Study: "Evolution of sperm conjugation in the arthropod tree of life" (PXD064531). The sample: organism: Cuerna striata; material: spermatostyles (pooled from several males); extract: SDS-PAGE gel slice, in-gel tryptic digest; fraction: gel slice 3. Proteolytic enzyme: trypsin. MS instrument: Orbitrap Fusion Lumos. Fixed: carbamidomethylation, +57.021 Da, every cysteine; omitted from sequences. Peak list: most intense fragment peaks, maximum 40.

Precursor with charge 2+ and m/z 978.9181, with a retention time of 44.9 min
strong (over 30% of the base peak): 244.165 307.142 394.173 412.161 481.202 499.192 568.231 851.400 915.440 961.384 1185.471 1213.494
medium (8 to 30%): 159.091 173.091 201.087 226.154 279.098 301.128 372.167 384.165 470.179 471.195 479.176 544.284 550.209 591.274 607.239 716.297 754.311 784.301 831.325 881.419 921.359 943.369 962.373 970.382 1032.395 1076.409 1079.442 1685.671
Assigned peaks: {"immonium W": 159.091, "a2": 173.091, "b2": 201.087, "y2-H2O": 226.154, "y2": 244.165, "internal GGW": 301.128, "internal HSMN": 470.179, "b4": 479.176, "y5": 544.284, "b5": 607.239, "b7": 831.325, "y8": 881.419, "b8": 962.373, "b9": 1076.409}
Putative peptide: AEYDQHSMNHAEGGWPK - confident
Modified residues: none | Intensity explained: 33% | Bonds covered: 8 of 16 | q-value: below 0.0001 | Observed mass: 1955.822 Da